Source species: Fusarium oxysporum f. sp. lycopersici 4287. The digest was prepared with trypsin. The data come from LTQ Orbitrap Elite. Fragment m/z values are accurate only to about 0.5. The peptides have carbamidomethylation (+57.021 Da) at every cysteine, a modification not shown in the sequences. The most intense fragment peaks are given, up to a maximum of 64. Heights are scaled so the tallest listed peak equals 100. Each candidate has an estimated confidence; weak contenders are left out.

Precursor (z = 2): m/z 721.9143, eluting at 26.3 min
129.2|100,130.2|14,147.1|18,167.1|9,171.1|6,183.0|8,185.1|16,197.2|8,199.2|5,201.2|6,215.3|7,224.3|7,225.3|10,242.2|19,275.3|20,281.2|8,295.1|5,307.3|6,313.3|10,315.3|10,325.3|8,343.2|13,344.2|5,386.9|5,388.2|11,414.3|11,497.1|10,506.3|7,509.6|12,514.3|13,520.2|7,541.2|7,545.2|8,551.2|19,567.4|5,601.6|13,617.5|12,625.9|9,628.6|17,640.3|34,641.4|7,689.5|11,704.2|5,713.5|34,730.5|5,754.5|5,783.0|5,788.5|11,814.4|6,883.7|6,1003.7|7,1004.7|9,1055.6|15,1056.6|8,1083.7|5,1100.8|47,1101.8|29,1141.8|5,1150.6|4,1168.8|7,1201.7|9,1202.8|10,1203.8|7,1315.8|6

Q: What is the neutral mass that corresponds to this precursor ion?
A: 1441.814 Da, obtained as 2 × (m/z − 1.00728).

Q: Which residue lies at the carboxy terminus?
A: That is lysine (K).

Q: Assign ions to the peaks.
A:
y1 +K 147.1
y2 +K 275.3
y3 +I 388.2
y6 +EGD 689.5
y7 +V 788.5
y9 +SQ 1003.7
y10 +P 1100.8
y10(2+) 551.2
y11 +T 1201.7
y11(2+) 601.6
b2 +KL 242.2
b3 +T 343.2
b7 754.5
b8 +E 883.7
b10 +GD 1055.6
b11 +I 1168.8
y1-18 129.2
y10-17 1083.7
b2-18 224.3
b2-17 225.3
b3-18 325.3
b11-18 1150.6
a3 315.3
b10 isotope 1056.6
y10 isotope 1101.8

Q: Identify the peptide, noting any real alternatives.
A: KLTPSQVEGDIKK
Confidence: confident, 99%
Next best: none in contention

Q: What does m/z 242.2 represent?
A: Peak m/z 242.2 -> b2: the first 2 residues (KL), charge 1+.

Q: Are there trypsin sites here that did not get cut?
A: 2 skipped, after K1 and K12.

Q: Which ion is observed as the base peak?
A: At m/z 129.2 the ion is y1-18, which denotes the last residue (K), charge 1+ after loss of water.